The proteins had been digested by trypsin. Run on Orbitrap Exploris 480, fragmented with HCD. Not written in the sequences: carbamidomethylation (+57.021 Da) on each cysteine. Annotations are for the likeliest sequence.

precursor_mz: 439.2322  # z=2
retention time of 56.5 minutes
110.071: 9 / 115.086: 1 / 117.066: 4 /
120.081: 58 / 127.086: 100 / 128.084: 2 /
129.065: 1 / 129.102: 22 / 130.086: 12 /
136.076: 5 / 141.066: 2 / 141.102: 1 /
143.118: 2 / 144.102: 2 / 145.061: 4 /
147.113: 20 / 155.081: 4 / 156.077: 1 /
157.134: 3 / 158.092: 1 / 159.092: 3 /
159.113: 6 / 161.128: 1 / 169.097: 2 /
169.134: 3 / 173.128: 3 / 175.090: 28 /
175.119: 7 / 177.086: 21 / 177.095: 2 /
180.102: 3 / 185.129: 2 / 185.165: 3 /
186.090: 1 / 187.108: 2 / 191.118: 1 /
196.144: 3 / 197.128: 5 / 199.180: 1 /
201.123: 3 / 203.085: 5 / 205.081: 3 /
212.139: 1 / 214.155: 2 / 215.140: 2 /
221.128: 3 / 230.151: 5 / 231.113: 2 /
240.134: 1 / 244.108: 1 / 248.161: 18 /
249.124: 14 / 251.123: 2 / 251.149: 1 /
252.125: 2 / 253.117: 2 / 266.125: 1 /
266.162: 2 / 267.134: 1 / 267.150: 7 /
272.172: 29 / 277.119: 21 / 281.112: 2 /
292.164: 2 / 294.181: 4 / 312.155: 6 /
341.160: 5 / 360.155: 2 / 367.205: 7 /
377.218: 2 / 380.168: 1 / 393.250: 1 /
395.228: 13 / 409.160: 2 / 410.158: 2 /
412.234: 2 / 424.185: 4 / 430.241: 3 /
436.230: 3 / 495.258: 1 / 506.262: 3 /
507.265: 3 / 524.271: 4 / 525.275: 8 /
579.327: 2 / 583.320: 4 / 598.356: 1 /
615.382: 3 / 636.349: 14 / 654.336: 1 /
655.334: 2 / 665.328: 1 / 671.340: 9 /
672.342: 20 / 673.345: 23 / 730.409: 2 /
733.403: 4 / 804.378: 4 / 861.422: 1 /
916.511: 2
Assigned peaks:
ion	m/z
imm F	120.081
y1-H2O+	129.102
y1+	147.113
y5+	636.349
y1-NH3+	130.086
y6++	367.205
int PGW	341.160
y2+	294.181
y6+	733.403
b2+	145.061
a2+	117.066
imm W	159.092
y4+	579.327
y3+	393.250
Hits:
* GSPGWVFK (0.90)
Modifications: none; Precursor mass error: +0.5 ppm; Share of listed intensity explained: 25%; Cleavages seen: 6 of 7; Measured neutral mass: 876.450 Da; Cleavage: one end was not made by the enzyme; Order not shown by the fragments: G1-S2